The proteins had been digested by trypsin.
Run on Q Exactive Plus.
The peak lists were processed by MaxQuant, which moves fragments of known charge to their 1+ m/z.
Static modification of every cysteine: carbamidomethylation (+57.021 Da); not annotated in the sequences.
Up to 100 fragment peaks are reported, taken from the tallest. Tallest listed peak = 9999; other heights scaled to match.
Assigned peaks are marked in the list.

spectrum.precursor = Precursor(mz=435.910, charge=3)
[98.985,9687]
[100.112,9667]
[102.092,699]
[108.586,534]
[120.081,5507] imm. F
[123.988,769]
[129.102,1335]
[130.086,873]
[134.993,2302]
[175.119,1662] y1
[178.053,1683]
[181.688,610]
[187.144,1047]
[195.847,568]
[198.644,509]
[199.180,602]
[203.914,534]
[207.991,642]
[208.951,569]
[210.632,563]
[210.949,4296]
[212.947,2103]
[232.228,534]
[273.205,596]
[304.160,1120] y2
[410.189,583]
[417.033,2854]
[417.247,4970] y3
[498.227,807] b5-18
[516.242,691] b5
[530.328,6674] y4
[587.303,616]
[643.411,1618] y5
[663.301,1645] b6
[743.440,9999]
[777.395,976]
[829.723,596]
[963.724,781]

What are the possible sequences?
KGNDTFIILER
Confidence: very strong